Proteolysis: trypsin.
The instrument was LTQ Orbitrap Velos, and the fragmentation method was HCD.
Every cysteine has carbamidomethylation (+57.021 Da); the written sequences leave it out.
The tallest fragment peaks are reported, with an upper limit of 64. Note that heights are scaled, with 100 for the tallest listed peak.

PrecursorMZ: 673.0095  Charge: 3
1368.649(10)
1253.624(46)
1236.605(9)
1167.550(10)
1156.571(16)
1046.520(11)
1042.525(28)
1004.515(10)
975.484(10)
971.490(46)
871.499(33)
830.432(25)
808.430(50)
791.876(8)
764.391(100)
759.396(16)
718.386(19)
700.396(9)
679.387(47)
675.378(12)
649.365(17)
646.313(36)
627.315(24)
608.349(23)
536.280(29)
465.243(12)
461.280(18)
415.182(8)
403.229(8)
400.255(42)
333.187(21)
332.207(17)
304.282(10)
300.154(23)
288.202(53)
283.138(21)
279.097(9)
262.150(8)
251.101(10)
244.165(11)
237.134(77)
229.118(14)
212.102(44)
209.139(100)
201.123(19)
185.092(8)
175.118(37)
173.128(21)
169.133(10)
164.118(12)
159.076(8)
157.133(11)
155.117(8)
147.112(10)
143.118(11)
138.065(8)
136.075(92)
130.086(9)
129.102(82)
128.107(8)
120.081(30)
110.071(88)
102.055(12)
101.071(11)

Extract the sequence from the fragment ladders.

The precursor at m/z 673.0095, charge 3+, has a neutral mass of 2016.007 Da.

y ions: C-terminus first, starting mass water plus a proton (19.018):
y1 175.118: +156.100 = R
y2 262.150: +87.032 = S
y3 333.187: +71.037 = A
y4 461.280: +128.093 = K
y5 608.349: +147.069 = F
y6 679.387: +71.038 = A
y7 808.430: +129.043 = E
y8 971.490: +163.060 = Y
y9 1042.525: +71.035 = A
y10 1156.571: +114.046 = N
y11 1253.624: +97.053 = P
y12 1368.649: +115.025 = D
Delta mass, final y ion to intact peptide (MH+): 648.36 = a gap, not read here

Beginning at a proton (1.007), read the b ions from the N-terminus:
b2 237.134: +236.127 = a gap consistent with H + V
b4 465.243: +228.109 = a gap consistent with D + L/I, or E + V, or M + P
b5 536.280: +71.037 = A
b6 649.365: +113.085 = L/I
b7 764.391: +115.026 = D
b9 975.484: +211.093 = a gap consistent with N + P
b10 1046.520: +71.036 = A

Combined: (236.127 Da)(228.109 Da)ALDPNAYEAFKASR. These steps give only the mass of each gap. L = Leu or Ile.

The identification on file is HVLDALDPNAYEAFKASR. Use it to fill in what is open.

HV accounts for the 236.127 gap (calc. 236.127).
LD accounts for the 228.109 gap (calc. 228.111).
The peptide's calculated mass is 2016.006 Da.

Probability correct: 0.99
Peak labels: imm(E) = 102.06, imm(H) = 110.07, imm(F) = 120.08, imm(Y) = 136.08, internal AS = 159.08, y(1) = 175.12, internal LD-CO = 201.12, a(2) = 209.14, internal PN = 212.10, internal LD = 229.12, b(2) = 237.13, y(2) = 262.15, internal PNA = 283.14, internal LDA = 300.15, b(3)-H2O = 332.21, y(3) = 333.19, internal DALD = 415.18, y(4) = 461.28, b(4) = 465.24, b(5) = 536.28, y(5) = 608.35, y(11)^2+ = 627.32, b(6) = 649.37, y(6) = 679.39, b(7) = 764.39, y(7) = 808.43, y(8) = 971.49, b(9) = 975.48, y(9) = 1042.53, b(10) = 1046.52, y(10) = 1156.57, y(11)-NH3 = 1236.61, y(11) = 1253.62, y(12) = 1368.65